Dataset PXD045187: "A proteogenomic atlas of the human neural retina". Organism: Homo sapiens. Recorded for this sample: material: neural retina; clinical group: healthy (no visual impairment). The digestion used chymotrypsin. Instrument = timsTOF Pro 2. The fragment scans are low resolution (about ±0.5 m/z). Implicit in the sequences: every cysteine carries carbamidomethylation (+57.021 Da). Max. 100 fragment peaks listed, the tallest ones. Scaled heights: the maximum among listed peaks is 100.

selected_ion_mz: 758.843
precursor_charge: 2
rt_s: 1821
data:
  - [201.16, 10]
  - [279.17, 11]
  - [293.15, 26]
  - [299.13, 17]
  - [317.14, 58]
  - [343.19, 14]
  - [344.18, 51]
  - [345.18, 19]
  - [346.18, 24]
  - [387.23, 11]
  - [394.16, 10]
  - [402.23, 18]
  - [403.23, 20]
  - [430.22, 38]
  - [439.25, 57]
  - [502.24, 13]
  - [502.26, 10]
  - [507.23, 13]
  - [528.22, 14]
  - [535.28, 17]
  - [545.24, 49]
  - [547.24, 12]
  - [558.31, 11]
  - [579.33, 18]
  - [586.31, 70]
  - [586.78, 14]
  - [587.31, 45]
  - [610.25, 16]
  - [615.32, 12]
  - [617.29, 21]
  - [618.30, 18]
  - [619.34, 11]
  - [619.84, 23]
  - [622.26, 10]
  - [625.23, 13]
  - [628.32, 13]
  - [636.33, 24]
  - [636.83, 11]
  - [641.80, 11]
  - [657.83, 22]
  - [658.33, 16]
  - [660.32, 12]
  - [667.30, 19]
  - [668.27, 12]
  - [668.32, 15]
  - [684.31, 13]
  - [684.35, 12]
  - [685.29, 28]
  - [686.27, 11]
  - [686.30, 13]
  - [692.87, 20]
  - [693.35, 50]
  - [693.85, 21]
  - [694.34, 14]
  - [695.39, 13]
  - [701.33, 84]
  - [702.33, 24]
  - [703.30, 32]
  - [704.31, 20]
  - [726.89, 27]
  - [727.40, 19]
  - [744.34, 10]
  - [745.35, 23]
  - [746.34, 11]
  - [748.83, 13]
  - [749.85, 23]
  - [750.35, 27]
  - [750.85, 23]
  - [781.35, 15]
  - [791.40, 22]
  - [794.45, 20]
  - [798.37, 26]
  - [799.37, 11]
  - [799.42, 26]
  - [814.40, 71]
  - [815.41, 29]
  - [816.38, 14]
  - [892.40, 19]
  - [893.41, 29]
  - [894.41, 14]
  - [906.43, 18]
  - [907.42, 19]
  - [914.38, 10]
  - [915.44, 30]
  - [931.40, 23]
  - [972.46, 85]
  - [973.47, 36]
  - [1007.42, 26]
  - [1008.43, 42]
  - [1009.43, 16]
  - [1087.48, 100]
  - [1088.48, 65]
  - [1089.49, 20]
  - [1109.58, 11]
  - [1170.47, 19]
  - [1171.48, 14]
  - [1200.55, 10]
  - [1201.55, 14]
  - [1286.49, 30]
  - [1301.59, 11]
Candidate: DSNLDGTLDFKEY
Chance of being right: 99%
Other possibilities: nothing close
Molecular formula: C66H97N15O26
Intensity explained: 45%
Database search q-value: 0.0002
Protein match: Recoverin (RCVRN, P35243)
Residues: 74-86
Observed mass: 1515.671 Da
Residues whose order the peaks leave open: D1-S2, K11-Y13
Ion assignments: {"y2-18": 293.15, "b3-18": 299.13, "b3": 317.14, "a4": 402.23, "b4": 430.22, "y3": 439.25, "b5-17": 528.22, "b5": 545.24, "y4": 586.31, "y11^2": 657.83, "y5-17": 684.31, "b7-18": 685.29, "y5": 701.33, "y5 M+1": 702.33, "b7": 703.30, "precursor-18^2": 749.85, "b8-18": 798.37, "y6": 814.40, "y6 M+1": 815.41, "b9-17": 914.38, "y7": 915.44, "b9": 931.40, "y8": 972.46, "y8 M+1": 973.47, "y9": 1087.48, "y9 M+1": 1088.48, "y10": 1200.55}